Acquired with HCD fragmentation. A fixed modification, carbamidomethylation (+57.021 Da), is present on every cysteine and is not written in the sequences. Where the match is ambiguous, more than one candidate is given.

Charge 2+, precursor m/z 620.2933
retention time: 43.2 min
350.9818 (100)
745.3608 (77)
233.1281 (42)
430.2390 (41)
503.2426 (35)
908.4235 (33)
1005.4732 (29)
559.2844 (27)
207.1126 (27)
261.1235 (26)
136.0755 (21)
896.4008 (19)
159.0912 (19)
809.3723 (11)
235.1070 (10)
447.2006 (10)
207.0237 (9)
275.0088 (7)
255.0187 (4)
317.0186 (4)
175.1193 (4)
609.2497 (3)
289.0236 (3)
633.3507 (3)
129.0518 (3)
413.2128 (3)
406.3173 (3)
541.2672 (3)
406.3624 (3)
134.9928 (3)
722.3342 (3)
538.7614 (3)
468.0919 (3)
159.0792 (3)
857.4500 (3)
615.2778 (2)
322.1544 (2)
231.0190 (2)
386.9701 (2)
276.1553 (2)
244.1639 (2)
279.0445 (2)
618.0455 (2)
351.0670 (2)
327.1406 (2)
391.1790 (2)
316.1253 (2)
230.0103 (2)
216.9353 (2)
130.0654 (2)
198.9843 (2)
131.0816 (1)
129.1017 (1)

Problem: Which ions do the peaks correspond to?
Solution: 175.1193 (y1); 430.2390 (y4); 559.2844 (y5); 745.3608 (y6); 908.4235 (y7); 1005.4732 (y8); 503.2426 (y8^2); 538.7614 (y9^2); 235.1070 (b2); 413.2128 (y4-NH3); 541.2672 (y5-H2O); 207.1126 (a2); 233.1281 (internal PY-CO); 261.1235 (internal PY); 447.2006 (internal PYW); 136.0755 (immonium Y); 159.0912 (immonium W)

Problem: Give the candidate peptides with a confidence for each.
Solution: YAPYWEPSAR
P(correct): 99%

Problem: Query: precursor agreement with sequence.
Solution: 0.0 ppm, based on a calculated m/z of 620.2933.

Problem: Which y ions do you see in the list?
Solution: y1, y4, y5, y6, y7, y8 and y9.